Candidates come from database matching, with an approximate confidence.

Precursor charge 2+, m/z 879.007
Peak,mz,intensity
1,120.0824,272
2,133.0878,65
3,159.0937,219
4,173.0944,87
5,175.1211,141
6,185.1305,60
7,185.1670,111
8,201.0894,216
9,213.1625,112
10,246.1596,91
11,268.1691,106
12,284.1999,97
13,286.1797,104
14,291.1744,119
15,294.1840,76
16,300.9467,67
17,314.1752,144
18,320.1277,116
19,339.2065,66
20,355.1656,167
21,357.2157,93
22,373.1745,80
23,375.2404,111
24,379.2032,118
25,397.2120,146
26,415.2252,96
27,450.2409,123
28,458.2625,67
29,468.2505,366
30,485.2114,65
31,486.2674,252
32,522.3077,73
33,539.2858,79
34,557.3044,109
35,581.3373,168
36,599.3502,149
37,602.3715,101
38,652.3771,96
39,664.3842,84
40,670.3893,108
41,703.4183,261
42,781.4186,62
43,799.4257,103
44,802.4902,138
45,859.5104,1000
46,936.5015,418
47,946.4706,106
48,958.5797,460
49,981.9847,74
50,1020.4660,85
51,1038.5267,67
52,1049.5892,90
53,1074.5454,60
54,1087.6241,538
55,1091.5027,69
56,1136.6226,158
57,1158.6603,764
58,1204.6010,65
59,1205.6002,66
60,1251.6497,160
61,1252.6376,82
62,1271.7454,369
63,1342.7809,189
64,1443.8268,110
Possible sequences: {"EALTALAEVGVTNLSLR": "near certain"}
Elemental formula: C76H133N21O26
Protein match: D-2-hydroxyacid dehydrogenase (C122C_0985, A0A9Q3SW06)
Protein positions: 60-76
Taxon: Leuconostoc gasicomitatum
Stretches of unproven order: E1-A2, N13-L14, S15-L16
Assignments: {"175.1211": "y1", "375.2404": "y3", "602.3715": "y5", "703.4183": "y6", "802.4902": "y7", "859.5104": "y8", "958.5797": "y9", "1087.6241": "y10", "1158.6603": "y11", "1271.7454": "y12", "1342.7809": "y13", "1443.8268": "y14", "201.0894": "b2", "314.1752": "b3", "415.2252": "b4", "486.2674": "b5", "599.3502": "b6", "670.3893": "b7", "799.4257": "b8", "397.2120": "b4-H2O", "468.2505": "b5-H2O", "581.3373": "b6-H2O", "652.3771": "b7-H2O", "781.4186": "b8-H2O", "173.0944": "a2", "286.1797": "a3", "185.1305": "int. AL", "357.2157": "int. ALTA"}
Another precursor seems to contribute: DGFWDSLGSQAAYIAR [z=2] - y2 246.1596, b3 320.1277, y4 522.3077, y6 664.3842, y9 936.5015, y10 1049.5892, y11 1136.6226, y12 1251.6497

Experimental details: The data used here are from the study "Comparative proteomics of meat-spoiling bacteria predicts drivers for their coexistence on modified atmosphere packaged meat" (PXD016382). Sample details: material: bacterial cells; medium: meat simulation medium; time: exponential growth phase. The peptides come from proteins digested with trypsin. Mass spectrometer: Q Exactive HF-X. Fragmentation method: HCD.